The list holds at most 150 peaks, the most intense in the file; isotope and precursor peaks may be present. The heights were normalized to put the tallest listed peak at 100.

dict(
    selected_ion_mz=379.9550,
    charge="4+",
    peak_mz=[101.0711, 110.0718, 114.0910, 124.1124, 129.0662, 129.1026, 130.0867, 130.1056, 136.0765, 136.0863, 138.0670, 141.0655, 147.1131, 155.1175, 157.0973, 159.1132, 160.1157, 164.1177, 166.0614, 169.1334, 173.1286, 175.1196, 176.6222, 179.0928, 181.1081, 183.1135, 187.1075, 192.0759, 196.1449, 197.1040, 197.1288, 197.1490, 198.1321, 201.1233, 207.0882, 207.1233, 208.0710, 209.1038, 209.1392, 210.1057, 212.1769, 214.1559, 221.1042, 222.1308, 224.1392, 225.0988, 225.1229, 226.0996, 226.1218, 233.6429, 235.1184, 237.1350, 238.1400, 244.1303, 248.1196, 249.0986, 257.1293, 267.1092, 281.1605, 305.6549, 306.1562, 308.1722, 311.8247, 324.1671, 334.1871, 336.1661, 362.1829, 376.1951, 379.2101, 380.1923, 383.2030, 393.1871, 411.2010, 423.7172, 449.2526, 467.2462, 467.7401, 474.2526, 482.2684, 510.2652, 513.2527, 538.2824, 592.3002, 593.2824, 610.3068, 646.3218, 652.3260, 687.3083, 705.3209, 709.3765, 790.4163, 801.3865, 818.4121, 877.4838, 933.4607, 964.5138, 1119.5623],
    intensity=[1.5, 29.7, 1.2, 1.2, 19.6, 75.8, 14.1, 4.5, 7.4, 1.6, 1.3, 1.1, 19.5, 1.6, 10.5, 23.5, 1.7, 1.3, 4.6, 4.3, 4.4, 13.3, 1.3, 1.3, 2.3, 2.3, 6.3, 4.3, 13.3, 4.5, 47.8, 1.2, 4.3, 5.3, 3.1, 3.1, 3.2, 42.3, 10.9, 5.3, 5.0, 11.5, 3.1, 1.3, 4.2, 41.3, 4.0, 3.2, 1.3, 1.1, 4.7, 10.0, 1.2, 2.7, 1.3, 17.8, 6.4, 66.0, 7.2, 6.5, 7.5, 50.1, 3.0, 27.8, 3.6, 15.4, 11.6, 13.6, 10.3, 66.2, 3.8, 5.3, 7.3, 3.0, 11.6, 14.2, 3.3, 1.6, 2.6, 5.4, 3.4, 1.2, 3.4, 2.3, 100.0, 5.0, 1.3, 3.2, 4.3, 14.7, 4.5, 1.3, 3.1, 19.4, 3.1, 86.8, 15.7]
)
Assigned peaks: 175.1196 y1; 376.1951 y3; 513.2527 y4; 257.1293 y4++; 610.3068 y5; 305.6549 y5++; 709.3765 y6; 423.7172 y7++; 933.4607 y8; 311.8247 y8+++; 1119.5623 y10; 248.1196 y4-H2O++; 592.3002 y5-H2O; 593.2824 y5-NH3; 224.1392 b2-H2O; 225.1229 b2-NH3; 281.1605 b3-H2O; 790.4163 b8-H2O; 101.0711 a1; 214.1559 a2; 244.1303 internal GVS; 306.1562 internal VSH-H2O; 324.1671 internal VSH; 334.1871 internal HVP; 110.0718 immonium H
Match: QIGVSVSHVPHSNR [confident]
PTMs: none | Molecular formula: C64H105N23O20 | Theoretical neutral mass: 1515.7906 Da | Precursor error: +0.2 ppm | Matched intensity: 26% | Backbone bonds with an ion: 8 of 13 | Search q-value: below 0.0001 | Observed mass: 1515.791 Da

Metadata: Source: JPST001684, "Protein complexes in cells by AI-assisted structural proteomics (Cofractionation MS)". Source organism: Bacillus subtilis subsp. subtilis str. 168. Sample conditions: strain: 168. Digested with trypsin. Spectra from Q Exactive.